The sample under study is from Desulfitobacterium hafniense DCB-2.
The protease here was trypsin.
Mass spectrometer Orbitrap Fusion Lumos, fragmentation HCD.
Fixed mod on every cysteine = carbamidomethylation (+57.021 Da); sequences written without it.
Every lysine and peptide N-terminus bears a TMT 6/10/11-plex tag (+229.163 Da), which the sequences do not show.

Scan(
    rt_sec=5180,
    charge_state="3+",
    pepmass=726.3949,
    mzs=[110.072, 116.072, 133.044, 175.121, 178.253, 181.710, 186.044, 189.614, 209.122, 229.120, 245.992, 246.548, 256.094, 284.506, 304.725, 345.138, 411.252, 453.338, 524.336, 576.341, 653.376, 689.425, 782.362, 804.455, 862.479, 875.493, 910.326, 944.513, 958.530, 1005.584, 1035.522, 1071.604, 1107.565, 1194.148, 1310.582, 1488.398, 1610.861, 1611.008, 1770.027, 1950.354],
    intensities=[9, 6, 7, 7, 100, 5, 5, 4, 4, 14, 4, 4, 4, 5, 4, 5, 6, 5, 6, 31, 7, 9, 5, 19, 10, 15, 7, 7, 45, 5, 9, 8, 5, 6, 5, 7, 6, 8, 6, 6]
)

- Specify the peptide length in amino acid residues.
  A total of 17 residues.

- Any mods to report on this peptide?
  No, there is none to report.

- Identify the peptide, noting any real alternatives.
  {"FAQLDACALPAHELVHR": 0.99}

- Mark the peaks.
  Imm-H (110.072); Imm-C(cam) (133.044); y1 (175.121); y3 (411.252); y4 (524.336); b3 (576.341); y5 (653.376); b4 (689.425); b5 (804.455); b6 (875.493); y8 (958.530); b7 (1035.522)

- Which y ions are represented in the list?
  y1, y3, y4, y5 and y8.

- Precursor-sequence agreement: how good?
  The theoretical value, m/z 726.3878, yields a relative error of +9.8 ppm.

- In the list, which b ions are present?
  b3, b4, b5, b6 and b7.